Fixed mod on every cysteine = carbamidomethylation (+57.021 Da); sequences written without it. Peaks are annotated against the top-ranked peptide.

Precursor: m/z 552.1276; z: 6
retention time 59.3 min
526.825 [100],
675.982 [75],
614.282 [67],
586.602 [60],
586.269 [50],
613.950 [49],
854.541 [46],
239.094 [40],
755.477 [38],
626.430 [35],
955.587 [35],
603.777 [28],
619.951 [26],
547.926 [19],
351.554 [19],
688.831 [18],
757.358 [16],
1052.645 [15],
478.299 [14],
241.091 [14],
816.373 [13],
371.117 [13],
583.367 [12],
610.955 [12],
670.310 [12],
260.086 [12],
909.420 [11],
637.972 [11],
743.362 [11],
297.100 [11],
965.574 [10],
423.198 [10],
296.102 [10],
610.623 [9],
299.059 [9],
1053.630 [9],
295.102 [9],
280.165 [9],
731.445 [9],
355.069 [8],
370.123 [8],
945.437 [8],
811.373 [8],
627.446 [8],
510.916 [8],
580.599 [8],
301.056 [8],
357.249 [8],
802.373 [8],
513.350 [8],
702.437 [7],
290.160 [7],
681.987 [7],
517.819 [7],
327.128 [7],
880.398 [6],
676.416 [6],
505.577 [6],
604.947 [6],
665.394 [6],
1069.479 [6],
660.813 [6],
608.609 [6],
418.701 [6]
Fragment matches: 290.160: b_3-H2O, 351.554: y_9 3+, 357.249: y_3, 418.701: b_7 2+, 423.198: b_4, 478.299: y_8 2+, 513.350: y_4, 517.819: y_9-H2O 2+, 526.825: y_9 2+, 547.926: b_15 3+, 583.367: y_10 2+, 586.269: b_16 3+, 586.602: b_16 3+ iso1, 603.777: b_11 2+, 619.951: b_17 3+, 626.430: y_5, 676.416: y_12 2+, 681.987: b_19 3+, 688.831: b_13 2+, 755.477: y_6, 757.358: b_14 2+, 854.541: y_7, 955.587: y_8, 1052.645: y_9
Sequence: HAVDQERPSADLGHQDTVSVLPTVELRPIK [secure, 99%]
Modified residues: none; Chemical formula: C143H235N43O47; Error: -3.1 ppm; Matched intensity: 52%; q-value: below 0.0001; Protein match: Outer membrane protein beta-barrel domain-containing protein (NITMOv2_0306, A0A0K2G798); Organism: Nitrospira moscoviensis; Stretches of unproven order: H1-D4, Q5-R7, P8-D11, L12-G13, P28-K30

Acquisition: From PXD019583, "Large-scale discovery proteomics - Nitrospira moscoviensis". Taxon: Nitrospira moscoviensis. Sample details: run type: fraction series; strain: M-1; genome: NZ_CP011801.1; material: cells; medium: NOB mineral salts medium with nitrite; setting: membrane bioreactor, steady state; extract: soluble protein fraction, high pH reversed-phase fractionated; fraction: high pH fraction 8. Digestion was done with trypsin. Instrument of acquisition: Q Exactive.